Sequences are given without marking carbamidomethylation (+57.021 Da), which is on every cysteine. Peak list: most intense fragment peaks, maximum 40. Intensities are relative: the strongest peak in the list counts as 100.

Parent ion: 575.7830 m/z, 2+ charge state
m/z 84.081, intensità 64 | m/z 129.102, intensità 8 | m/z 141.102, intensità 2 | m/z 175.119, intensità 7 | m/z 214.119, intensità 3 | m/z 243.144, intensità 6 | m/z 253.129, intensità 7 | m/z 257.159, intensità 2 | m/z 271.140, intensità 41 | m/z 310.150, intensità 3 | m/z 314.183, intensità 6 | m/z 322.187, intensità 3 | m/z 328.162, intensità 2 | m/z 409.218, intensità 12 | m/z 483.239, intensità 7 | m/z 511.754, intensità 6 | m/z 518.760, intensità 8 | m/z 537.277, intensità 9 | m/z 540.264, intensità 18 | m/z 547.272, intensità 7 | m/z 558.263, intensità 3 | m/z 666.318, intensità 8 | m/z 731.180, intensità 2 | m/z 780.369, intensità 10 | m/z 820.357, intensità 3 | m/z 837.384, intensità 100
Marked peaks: y(1) = 175.119, b(2) = 314.183, y(2) = 322.187, y(3) = 409.218, y(4) = 537.277, y(8)²⁺ = 540.264, y(5) = 666.318, y(6) = 780.369, y(7)-NH3 = 820.357, y(7) = 837.384
Match: AK(gg)GNEQSFR (0.99)
PTMs: a diglycine remnant of ubiquitin on K2 | Calculated mass: 1149.5527 Da | Intensity explained: 51% | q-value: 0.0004

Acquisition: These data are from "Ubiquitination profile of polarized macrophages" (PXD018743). The sample comes from Mus musculus. The study profiles protein ubiquitination in mouse macrophages polarized by different stimuli. Macrophages treated with PBS (control), LPS (pro-inflammatory) or IL-4 (alternative stimulation) were subjected to ubiquitin-remnant (K-ε-GG) peptide enrichment and label-free LC-MS/MS, one run per condition. Sample conditions: material: macrophages; treatment: lipopolysaccharide; extract: K-ε-GG ubiquitin remnant peptide enrichment. Proteolysis: trypsin. The mass spectrometer used was Q Exactive, with HCD as the fragmentation method.